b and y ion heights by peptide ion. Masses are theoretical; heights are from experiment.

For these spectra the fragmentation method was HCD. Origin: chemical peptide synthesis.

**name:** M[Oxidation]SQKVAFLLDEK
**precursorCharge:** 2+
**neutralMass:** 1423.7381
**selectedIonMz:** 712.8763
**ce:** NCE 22
#m/z	INTENSITY	Ion
147.113	24	y1
235.075	13	b2
276.155	100	y2
363.133	17	b3
391.182	39	y3
491.228	13	b4
504.266	24	y4
575.302	13	b10^2
590.297	30	b5
595.843	7	y10^2
617.350	20	y5
639.359	7	y11^2
661.334	22	b6
764.419	17	y6
808.402	17	b7
835.456	41	y7
921.486	20	b8
934.524	35	y8
1034.570	17	b9
1062.619	22	y9
1149.597	83	b10
1190.678	7	y10
1278.640	20	b11
//

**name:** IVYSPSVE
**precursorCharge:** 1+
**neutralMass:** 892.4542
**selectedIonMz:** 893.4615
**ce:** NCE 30
#m/z	INTENSITY	Ion
148.060	5	y1
213.160	26	b2
247.129	17	y2
334.161	7	y3
376.223	11	b3
431.214	100	y4
463.255	5	b4
518.246	20	y5
647.340	4	b6
//

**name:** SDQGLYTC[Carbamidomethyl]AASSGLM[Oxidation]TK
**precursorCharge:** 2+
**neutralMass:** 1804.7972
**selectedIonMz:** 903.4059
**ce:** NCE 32
#m/z	INTENSITY	Ion
147.113	7	y1
203.066	19	b2
248.160	17	y2
331.125	20	b3
388.146	82	b4
395.196	32	y3
501.230	44	b5
508.280	10	y4
521.239	2	y10^2
565.301	28	y5
652.333	36	y6
664.294	12	b6
739.365	62	y7
765.341	5	b7
810.403	46	y8
881.440	42	y9
996.409	2	b9
1041.470	63	y10
1142.518	100	y11
1305.581	88	y12
1418.665	7	y13
1475.687	16	y14
//

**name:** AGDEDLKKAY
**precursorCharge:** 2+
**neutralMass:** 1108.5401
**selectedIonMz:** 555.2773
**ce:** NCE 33
#m/z	INTENSITY	Ion
129.066	38	b2
182.081	73	y1
244.093	59	b3
253.118	34	y2
311.700	5	y5^2
369.213	6	y6^2
373.135	10	b4
381.213	54	y3
429.222	19	b8^2
433.735	35	y7^2
464.740	38	b9^2
488.162	23	b5
491.248	51	y8^2
509.308	41	y4
519.759	100	y9^2
601.246	13	b6
622.392	27	y5
737.419	38	y6
857.436	33	b8
866.462	17	y7
928.473	17	b9
981.489	14	y8
1038.510	9	y9
//

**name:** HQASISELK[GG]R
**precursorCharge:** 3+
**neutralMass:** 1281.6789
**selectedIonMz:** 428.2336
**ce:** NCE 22
#m/z	INTENSITY	Ion
175.119	25	y1
212.601	6	b4^2
265.674	21	y3^2
266.125	15	b2
312.659	29	b6^2
330.195	8	y4^2
337.162	6	b3
373.711	59	y5^2
377.180	6	b7^2
417.257	80	y2
424.194	90	b4
430.253	5	y6^2
509.288	7	y8^2
530.341	94	y3
537.278	78	b5
554.791	4	b9^2
624.310	28	b6
659.383	70	y4
746.416	100	y5
753.353	47	b7
//

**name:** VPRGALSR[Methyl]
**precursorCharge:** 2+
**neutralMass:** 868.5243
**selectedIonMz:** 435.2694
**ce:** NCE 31
#m/z	INTENSITY	Ion
189.135	88	y1
197.128	8	b2
276.167	3	y2
337.209	42	y6^2
353.230	22	b3
385.735	100	y7^2
389.251	4	y3
460.288	4	y4
481.288	8	b5
517.309	95	y5
594.372	33	b6
673.410	3	y6
681.404	47	b7
770.463	3	y7
//

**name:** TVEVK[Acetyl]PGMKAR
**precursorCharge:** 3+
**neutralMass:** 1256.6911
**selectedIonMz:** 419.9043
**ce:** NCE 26
#m/z	INTENSITY	Ion
175.119	3	y1
201.123	26	b2
246.156	2	y2
330.187	19	y6^2
374.251	3	y3
415.239	31	y7^2
464.773	12	y8^2
505.292	2	y4
529.295	40	y9^2
562.313	7	y5
578.829	5	y10^2
659.366	100	y6
829.471	10	y7
928.540	1	y8
//

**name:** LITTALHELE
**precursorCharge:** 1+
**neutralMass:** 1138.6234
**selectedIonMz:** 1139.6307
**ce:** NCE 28
#m/z	INTENSITY	Ion
500.308	22	b5
527.246	71	y4
613.392	17	b6
640.330	16	y5
711.367	7	y6
750.451	48	b7
812.415	7	y7
879.493	100	b8
913.463	12	y8
992.578	60	b9
//

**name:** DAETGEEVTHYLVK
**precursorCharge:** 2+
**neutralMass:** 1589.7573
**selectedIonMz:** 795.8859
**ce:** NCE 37
#m/z	INTENSITY	Ion
147.113	28	y1
187.071	100	b2
246.181	23	y2
316.114	40	b3
359.265	13	y3
417.162	16	b4
474.183	4	b5
494.777	1	y8^2
522.329	27	y4
587.809	4	y10^2
603.226	3	b6
638.333	4	y11^2
659.388	20	y5
732.268	2	b7
760.435	26	y6
831.337	2	b8
859.504	15	y7
988.546	18	y8
1069.443	5	b10
1117.589	5	y9
1174.610	19	y10
1232.507	6	b11
1275.658	15	y11
1345.591	2	b12
1404.701	2	y12
//

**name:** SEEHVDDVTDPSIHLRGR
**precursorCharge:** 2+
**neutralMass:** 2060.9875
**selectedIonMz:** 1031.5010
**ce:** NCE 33
#m/z	INTENSITY	Ion
175.119	5	y1
232.140	3	y2
483.183	24	b4
582.252	17	b5
625.852	5	y11^2
638.385	2	y5
683.365	11	y12^2
697.279	12	b6
790.413	2	y14^2
812.306	19	b7
858.942	8	y15^2
911.374	12	b8
923.464	5	y16^2
935.553	100	y8
1012.422	2	b9
1127.449	42	b10
1151.628	2	y10
1250.696	7	y11
1365.723	5	y12
1480.750	1	y13
//

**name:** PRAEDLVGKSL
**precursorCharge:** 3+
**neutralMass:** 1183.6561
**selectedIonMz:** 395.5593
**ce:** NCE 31
#m/z	INTENSITY	Ion
132.102	3	y1
219.134	5	y2
227.624	5	b4^2
252.163	2	y5^2
254.161	5	b2
285.138	24	b5^2
325.198	2	b3
347.229	4	y3
404.250	25	y4
454.241	10	b4
503.319	8	y5
569.268	100	b5
682.352	29	b6
781.420	2	b7
//

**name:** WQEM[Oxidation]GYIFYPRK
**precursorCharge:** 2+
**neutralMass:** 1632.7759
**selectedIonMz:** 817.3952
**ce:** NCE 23
#m/z	INTENSITY	Ion
315.145	69	b2
400.267	97	y3
444.188	20	b3
563.330	60	y4
591.223	12	b4
660.326	41	y10^2
710.398	67	y5
724.356	24	y11^2
811.308	9	b6
823.482	46	y6
924.392	15	b7
986.546	9	y7
1043.567	39	y8
1071.460	16	b8
1190.603	27	y9
1234.524	28	b9
1319.645	100	y10
//

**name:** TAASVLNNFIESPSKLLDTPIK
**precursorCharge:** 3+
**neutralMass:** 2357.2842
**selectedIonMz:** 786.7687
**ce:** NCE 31
#m/z	INTENSITY	Ion
147.113	8	y1
173.092	100	b2
244.129	28	b3
260.197	3	y2
331.161	13	b4
357.250	26	y3
430.230	6	b5
458.297	47	y4
543.314	3	b6
556.340	5	y10^2
573.324	8	y5
599.856	8	y11^2
664.377	5	y12^2
686.408	8	y6
720.919	9	y13^2
771.400	2	b8
794.453	10	y14^2
799.492	7	y7
851.475	16	y15^2
908.496	36	y16^2
918.468	2	b9
927.587	2	y8
965.038	49	y17^2
1014.572	16	y18^2
1058.088	19	y19^2
1093.607	21	y20^2
1111.672	23	y10
1129.126	1	y21^2
1198.704	21	y11
1327.747	26	y12
1440.831	16	y13
1587.899	5	y14
1701.942	2	y15
1815.985	2	y16
//